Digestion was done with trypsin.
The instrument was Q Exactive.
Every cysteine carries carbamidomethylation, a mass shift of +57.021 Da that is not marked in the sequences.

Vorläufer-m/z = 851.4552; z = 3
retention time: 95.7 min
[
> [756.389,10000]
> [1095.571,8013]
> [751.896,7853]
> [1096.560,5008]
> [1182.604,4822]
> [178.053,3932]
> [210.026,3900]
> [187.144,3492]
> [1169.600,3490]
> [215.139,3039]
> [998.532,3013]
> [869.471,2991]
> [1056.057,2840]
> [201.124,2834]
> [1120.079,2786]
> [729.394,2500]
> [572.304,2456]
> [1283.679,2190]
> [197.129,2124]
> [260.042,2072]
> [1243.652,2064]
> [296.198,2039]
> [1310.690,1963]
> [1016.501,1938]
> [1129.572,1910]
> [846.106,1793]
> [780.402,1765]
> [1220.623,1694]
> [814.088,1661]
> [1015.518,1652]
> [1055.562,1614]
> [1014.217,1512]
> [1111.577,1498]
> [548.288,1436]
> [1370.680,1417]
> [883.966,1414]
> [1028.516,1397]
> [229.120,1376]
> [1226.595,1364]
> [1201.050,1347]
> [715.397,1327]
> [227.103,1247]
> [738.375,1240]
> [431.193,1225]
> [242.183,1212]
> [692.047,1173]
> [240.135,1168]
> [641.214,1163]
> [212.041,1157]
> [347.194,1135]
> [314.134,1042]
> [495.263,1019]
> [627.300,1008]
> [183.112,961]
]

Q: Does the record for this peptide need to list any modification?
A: No modifications to list.

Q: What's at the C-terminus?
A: K (lysine).

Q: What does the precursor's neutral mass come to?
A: The value is 2551.344 Da, the product of (m/z − 1.00728) and 3.

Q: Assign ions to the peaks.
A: 183.11 internal TV-H2O, 187.14 a_2, 197.13 b_2-H2O, 201.12 internal TV, 215.14 b_2, 227.10 internal PE, 229.12 y_4-H2O(2+), 296.20 b_3-H2O, 314.13 internal SPE, 347.19 y_3, 548.29 y_10(2+), 572.30 y_5, 627.30 b_6-H2O, 729.39 b_13(2+), 738.38 y_7-H2O, 756.39 y_7, 869.47 y_8, 998.53 y_9, 1016.50 b_9, 1055.56 y_19(2+), 1056.06 y_19(2+) 13C, 1095.57 y_10, 1111.58 b_10-H2O, 1120.08 y_20(2+), 1129.57 b_10, 1169.60 y_21(2+), 1182.60 y_11, 1310.69 y_12

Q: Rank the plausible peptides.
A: ITVEDSDKQLLKSPELPSPQAEK (99%)